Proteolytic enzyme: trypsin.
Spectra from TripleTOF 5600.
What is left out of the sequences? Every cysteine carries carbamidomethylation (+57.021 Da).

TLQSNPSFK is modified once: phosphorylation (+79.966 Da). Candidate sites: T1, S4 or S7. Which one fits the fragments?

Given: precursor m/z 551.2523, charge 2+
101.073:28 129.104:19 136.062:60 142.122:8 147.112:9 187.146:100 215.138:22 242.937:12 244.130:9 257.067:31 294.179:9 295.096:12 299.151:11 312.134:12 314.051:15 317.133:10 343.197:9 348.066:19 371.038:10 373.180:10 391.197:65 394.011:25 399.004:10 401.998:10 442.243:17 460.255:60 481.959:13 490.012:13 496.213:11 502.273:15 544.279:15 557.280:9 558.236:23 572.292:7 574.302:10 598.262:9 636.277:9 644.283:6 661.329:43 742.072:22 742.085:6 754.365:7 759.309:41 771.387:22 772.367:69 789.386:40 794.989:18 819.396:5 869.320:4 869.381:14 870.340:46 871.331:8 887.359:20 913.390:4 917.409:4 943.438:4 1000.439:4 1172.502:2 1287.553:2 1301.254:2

The site that agrees with b5 at 544.279 and y4 at 558.236 is S7 and not S4. Localization to S7 is in line with b2 at 215.138, y4 at 558.236 and y6 at 759.309; localization to T1 is not. The modification resides on S7; written in full, TLQSNPS[Phospho]FK.

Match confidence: 0.99
Assignments: a2 187.15 | y4-H3PO4 460.26 | y7-NH3 870.34 | y6-H3PO4 661.33 | y6 759.31 | y7-H3PO4 789.39 | y4 558.24 | b2 215.14 | y7 887.36 | prec-H3PO4²⁺ 502.27 | b5 544.28 | y5-H3PO4 574.30 | y1 147.11 | y2 294.18 | b3 343.20 | y8 1000.44